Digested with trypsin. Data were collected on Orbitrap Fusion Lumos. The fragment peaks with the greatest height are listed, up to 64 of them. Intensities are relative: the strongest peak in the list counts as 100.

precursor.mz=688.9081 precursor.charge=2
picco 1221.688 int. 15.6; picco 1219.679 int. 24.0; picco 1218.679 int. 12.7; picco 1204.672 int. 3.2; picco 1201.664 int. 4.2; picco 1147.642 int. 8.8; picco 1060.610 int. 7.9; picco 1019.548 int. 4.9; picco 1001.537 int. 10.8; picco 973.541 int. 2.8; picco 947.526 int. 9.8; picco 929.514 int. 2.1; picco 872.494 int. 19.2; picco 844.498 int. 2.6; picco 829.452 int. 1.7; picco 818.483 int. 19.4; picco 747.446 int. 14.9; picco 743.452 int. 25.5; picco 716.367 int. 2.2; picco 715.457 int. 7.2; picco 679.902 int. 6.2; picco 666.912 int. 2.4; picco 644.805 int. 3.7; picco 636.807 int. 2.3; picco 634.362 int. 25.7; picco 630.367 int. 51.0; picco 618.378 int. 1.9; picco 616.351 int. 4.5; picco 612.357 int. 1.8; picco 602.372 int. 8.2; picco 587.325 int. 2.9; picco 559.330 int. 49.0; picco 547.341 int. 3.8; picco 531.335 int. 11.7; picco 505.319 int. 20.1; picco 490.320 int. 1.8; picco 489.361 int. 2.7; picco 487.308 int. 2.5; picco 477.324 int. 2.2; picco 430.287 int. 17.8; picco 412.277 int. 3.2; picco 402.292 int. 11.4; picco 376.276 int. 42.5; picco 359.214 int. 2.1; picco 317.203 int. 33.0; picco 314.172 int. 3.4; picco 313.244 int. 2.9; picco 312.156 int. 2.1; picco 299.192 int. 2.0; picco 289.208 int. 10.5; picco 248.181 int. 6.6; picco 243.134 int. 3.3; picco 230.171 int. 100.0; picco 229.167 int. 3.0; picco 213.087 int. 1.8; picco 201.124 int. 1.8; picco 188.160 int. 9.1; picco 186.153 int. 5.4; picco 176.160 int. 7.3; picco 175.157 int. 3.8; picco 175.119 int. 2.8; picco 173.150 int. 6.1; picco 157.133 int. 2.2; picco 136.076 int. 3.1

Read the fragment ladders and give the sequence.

Neutral mass 1375.802 Da (precursor m/z 688.9081, 2+).

We read the y series from the C-terminus, starting from water plus a proton (19.018):
y1 376.276: +357.258 = K(+229.16)
y2 505.319: +129.043 = E
y3 634.362: +129.043 = E
y4 747.446: +113.084 = L/I
y5 818.483: +71.037 = A
y6 947.526: +129.043 = E
y7 1060.610: +113.084 = L/I
Step from the last y ion to MH+: 316.20 = S with the terminal +229.16

Beginning at a proton (1.007), read the b ions from the N-terminus:
b1 317.203: +316.196 = S with the terminal +229.16
b2 430.287: +113.084 = L/I
b3 559.330: +129.043 = E
b4 630.367: +71.037 = A
b5 743.452: +113.085 = L/I
b6 872.494: +129.042 = E
b7 1001.537: +129.043 = E
Gap between the last b ion and the whole peptide (MH+, less water): 357.26 = K(+229.16)

The match is the peptide (tmt)-SLEAIEEK(tmt). Its calculated mass is 1375.796 Da. Caveat: nothing in these steps tells L from I.

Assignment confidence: 0.99
Peak annotations:
m/z 230.171: intact tag
m/z 243.134: internal LE
m/z 289.208: a1
m/z 314.172: internal LEA
m/z 317.203: b1
m/z 376.276: y1
m/z 402.292: a2
m/z 412.277: b2-H2O
m/z 430.287: b2
m/z 487.308: y2-H2O
m/z 505.319: y2
m/z 531.335: a3
m/z 559.330: b3
m/z 602.372: a4
m/z 612.357: b4-H2O
m/z 616.351: y3-H2O
m/z 630.367: b4
m/z 634.362: y3
m/z 679.902: parent-H2O 2+
m/z 715.457: a5
m/z 743.452: b5
m/z 747.446: y4
m/z 818.483: y5
m/z 844.498: a6
m/z 872.494: b6
m/z 929.514: y6-H2O
m/z 947.526: y6
m/z 973.541: a7
m/z 1001.537: b7
m/z 1060.610: y7